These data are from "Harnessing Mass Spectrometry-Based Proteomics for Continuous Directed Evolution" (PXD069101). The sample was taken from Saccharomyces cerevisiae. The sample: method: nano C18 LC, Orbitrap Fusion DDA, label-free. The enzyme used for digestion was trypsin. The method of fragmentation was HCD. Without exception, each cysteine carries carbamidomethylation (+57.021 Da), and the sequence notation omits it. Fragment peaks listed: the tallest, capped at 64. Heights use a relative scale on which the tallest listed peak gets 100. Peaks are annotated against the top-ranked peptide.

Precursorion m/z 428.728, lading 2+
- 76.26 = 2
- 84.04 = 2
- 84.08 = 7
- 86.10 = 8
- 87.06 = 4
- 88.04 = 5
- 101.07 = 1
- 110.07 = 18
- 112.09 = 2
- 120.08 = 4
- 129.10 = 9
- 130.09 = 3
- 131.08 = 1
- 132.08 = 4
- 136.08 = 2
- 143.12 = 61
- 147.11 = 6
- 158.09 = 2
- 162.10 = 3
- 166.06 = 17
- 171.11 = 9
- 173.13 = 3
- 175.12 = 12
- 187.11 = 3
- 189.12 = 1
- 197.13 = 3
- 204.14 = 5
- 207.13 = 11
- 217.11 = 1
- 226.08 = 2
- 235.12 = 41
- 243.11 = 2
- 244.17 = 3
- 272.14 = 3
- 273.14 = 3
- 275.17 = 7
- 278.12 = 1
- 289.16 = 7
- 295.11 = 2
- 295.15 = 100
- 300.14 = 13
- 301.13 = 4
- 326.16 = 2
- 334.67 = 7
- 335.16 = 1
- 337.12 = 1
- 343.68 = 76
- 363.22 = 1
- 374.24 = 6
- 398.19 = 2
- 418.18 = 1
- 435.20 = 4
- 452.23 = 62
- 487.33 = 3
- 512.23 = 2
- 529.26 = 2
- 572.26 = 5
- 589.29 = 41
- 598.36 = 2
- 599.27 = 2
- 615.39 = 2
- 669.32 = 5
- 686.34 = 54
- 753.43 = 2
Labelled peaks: 175.12 [y1 +R]; 289.16 [y2 +N]; 452.23 [y3 +Y]; 589.29 [y4 +H]; 295.15 [y4^2]; 686.34 [y5 +P]; 343.68 [y5^2]; 171.11 [b2 +AV]; 158.09 [y1-NH3]; 272.14 [y2-NH3]; 435.20 [y3-NH3]; 572.26 [y4-NH3]; 669.32 [y5-NH3]; 335.16 [y5-NH3^2]; 143.12 [a2]; 197.13 [int. VP]; 207.13 [int. PH-CO]; 235.12 [int. PH]; 273.14 [int. HY-CO]; 278.12 [int. YN]; 301.13 [int. HY]; 398.19 [int. PHY]; 512.23 [int. PHYN]; 87.06 [immonium N]; 110.07 [immonium H]; 112.09 [immonium R-NH3]; 136.08 [immonium Y]
Shortlist:
* AVPHYNR, 0.99
Modifications: none | Monoisotopic mass: 855.4351 Da | Explained intensity: 79% | Bond coverage: 5 of 6 | Source protein: Large ribosomal subunit protein uL23 (RPL25, P04456) | Taxon: Saccharomyces cerevisiae | Precursor neutral mass: 855.441 Da | Order not shown by the fragments: A1-V2